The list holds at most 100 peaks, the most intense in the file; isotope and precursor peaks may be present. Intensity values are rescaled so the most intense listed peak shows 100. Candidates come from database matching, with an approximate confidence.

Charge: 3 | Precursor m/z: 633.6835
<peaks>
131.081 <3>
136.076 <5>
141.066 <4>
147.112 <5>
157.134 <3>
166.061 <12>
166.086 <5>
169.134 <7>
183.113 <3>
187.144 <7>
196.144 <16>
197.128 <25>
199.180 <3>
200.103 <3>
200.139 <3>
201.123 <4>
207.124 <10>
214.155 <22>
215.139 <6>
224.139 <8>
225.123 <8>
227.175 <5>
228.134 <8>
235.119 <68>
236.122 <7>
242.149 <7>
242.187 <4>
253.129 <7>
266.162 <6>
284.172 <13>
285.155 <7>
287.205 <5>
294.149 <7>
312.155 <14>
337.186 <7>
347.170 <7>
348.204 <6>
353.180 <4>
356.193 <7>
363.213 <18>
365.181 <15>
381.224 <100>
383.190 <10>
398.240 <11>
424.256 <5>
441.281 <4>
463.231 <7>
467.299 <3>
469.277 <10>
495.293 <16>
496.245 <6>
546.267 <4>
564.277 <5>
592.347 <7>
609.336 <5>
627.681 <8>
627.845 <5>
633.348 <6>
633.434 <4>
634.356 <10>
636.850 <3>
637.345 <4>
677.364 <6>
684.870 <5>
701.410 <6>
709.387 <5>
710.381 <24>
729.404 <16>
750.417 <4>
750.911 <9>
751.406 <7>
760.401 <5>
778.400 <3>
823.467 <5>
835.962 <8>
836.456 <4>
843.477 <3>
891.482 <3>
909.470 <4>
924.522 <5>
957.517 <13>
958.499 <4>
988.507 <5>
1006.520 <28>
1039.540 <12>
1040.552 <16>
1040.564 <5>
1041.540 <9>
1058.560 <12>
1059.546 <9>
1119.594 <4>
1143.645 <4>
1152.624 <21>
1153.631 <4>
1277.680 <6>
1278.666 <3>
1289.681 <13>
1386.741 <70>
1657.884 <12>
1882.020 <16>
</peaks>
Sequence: QLSAIPHLDTITIDPHK, very strong, 99%
PTMs: none | Formula: C85H139N23O26 | Theoretical neutral mass: 1898.0262 Da | Error: +1.3 ppm | Precursor neutral mass: 1898.029 Da | Order not fixed by the main ion series: Q1-L2, S3-A4
Assignments: 147.112 -> y1 | 284.172 -> y2 | 381.224 -> y3 | 496.245 -> y4 | 609.336 -> y5 | 710.381 -> y6 | 823.467 -> y7 | 924.522 -> y8 | 1039.540 -> y9 | 1152.624 -> y10 | 1289.681 -> y11 | 1386.741 -> y12 | 750.417 -> y13++ | 1657.884 -> y15 | 242.149 -> b2 | 266.162 -> y2-H2O | 363.213 -> y3-H2O | 684.870 -> y12-H2O++ | 224.139 -> b2-H2O | 225.123 -> b2-NH3 | 312.155 -> b3-NH3 | 383.190 -> b4-NH3 | 495.293 -> b5-H2O | 592.347 -> b6-H2O | 729.404 -> b7-H2O | 843.477 -> b8-NH3 | 957.517 -> b9-H2O | 958.499 -> b9-NH3 | 1058.560 -> b10-H2O | 1059.546 -> b10-NH3 | 636.850 -> b12-H2O++ | 637.345 -> b12-NH3++ | 750.911 -> b14-H2O++ | 214.155 -> a2 | 627.681 -> precursor-H2O+++ | 183.113 -> internal LS-H2O | 187.144 -> internal TI-CO | 197.128 -> internal TI-H2O | 201.123 -> internal LS | 207.124 -> internal PH-CO | 215.139 -> internal TI | 235.119 -> internal PH | 348.204 -> internal IPH | 463.231 -> internal PHLD | 564.277 -> internal PHLDT | 677.364 -> internal PHLDTI | 236.122 -> internal PH 13C | 751.406 -> b14-H2O++ 13C | 1153.631 -> y10 13C

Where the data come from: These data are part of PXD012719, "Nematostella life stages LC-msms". The sample derives from Nematostella vectensis. Cleaved with trypsin. The instrument in this experiment was Q Exactive. Peaks come from MaxQuant's processed lists, in which most multiply charged fragments are given as 1+.